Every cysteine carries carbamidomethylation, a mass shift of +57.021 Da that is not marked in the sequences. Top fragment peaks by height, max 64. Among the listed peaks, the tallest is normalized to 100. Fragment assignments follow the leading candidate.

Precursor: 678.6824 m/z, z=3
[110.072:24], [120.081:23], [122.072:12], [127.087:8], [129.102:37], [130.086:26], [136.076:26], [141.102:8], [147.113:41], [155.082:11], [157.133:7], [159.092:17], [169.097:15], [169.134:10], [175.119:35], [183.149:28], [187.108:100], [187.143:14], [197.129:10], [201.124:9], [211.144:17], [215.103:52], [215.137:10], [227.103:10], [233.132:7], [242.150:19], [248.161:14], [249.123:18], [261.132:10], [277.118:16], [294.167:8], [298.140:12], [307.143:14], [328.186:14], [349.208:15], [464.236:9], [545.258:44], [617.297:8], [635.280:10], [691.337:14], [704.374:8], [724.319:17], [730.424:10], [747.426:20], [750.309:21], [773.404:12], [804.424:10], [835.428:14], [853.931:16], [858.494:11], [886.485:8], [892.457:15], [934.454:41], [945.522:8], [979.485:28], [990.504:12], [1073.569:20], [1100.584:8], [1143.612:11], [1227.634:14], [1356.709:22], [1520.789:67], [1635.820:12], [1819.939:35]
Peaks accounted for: 110.072 immonium H | 129.102 y1-H2O | 130.086 y1-NH3 | 147.113 y1 | 169.134 int. PV-CO | 183.149 int. PI-CO | 187.108 a2 | 197.129 int. PV | 211.144 int. PI | 215.103 b2 | 248.161 y2 | 294.167 int. HR | 328.186 b3 | 349.208 y3 | 464.236 y4 | 724.319 y6 | 853.931 y15^2+ | 934.454 y8 | 1100.584 b10 | 1227.634 y11 | 1520.789 y13 | 1635.820 y14 | 1819.939 y16
Matches:
  DVLADHRPPVPIMEDTTK (99%)
Mods: none; Molecular formula: C88H144N24O29S; Theoretical neutral mass: 2033.0252 Da; Error: +0.1 ppm; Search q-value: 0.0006; Precursor neutral mass: 2033.025 Da

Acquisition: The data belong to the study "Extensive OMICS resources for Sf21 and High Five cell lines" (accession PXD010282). The study's record names Spodoptera frugiperda and Trichoplusia ni. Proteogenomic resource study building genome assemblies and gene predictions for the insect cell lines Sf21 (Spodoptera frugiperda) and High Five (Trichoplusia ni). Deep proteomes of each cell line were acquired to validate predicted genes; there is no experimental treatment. The sample: strain: Sf21; material: cells; extract: tryptic peptides, high pH reversed-phase prefractionated; method: MaxQuant Andromeda peak list, HCD FTMS. Cleavage enzyme: trypsin. Fragment peaks have been charge-reduced to 1+ wherever their charge could be determined.